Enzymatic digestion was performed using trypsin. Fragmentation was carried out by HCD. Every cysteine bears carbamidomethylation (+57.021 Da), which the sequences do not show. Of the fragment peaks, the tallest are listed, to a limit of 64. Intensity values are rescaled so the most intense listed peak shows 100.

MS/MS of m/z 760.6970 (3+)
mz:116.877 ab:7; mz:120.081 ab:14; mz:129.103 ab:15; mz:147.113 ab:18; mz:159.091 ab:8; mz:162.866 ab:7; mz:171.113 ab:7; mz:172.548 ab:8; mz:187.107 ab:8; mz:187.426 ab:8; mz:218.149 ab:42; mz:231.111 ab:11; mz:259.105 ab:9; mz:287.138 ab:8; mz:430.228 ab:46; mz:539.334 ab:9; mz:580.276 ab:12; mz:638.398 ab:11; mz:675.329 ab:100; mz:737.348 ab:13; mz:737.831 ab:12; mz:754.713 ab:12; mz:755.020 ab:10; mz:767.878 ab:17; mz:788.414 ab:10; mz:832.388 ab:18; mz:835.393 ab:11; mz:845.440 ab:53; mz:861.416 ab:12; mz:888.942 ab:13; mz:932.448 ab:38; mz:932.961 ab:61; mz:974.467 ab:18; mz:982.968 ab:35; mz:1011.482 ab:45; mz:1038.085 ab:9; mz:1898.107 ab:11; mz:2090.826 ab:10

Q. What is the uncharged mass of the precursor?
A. The calculation (m/z − 1.00728) × 3 returns 2279.069 Da.

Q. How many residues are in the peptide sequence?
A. Peptide length = 23 residues.

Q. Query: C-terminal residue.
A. K = lysine.

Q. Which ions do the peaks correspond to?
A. 120.081: imm. F; 129.103: y1-18; 147.113: y1; 171.113: int(GL); 218.149: y2; 231.111: a4; 259.105: b4; 430.228: y4; 580.276: b12^2; 675.329: y7; 737.831: b15-18^2; 755.020: prec-17^3; 767.878: y14^2; 788.414: y8; 832.388: y15^2; 845.440: y9; 888.942: y16^2; 932.448: y17^2; 974.467: y10; 982.968: y18^2; 1011.482: y19^2

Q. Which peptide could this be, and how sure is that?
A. GGGSGTSLEREQFEGLGSTPDAK [very high]